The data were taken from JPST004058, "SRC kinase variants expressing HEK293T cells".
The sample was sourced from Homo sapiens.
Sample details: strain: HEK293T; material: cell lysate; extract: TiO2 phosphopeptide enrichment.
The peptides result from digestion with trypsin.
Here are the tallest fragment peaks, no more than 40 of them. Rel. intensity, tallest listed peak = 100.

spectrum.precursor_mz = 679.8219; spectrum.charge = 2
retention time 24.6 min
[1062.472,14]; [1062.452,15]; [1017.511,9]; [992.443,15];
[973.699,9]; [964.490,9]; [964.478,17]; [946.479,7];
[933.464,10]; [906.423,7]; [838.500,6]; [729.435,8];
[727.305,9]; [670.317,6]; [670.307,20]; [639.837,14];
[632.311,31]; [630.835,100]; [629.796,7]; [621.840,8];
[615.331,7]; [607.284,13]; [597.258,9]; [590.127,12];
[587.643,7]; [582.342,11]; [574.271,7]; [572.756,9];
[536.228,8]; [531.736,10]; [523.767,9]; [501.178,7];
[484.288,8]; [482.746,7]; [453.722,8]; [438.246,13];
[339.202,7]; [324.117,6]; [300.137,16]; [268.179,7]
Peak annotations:
m/z 607.284: y_5
m/z 572.756: y_9(2+)
m/z 523.767: y_9-H3PO4(2+)
m/z 1017.511: b_9-H3PO4
m/z 630.835: precursor-H3PO4(2+)
Putative peptide: TLIKS(ph)EPVS(ph)PK
Assignment confidence: 0.90
Modified residues: phosphorylation on S5 and phosphorylation on S9 | Elemental formula: C54H97N13O23P2 | Calculated mass: 1357.6296 Da | Bonds covered: 2 of 10 | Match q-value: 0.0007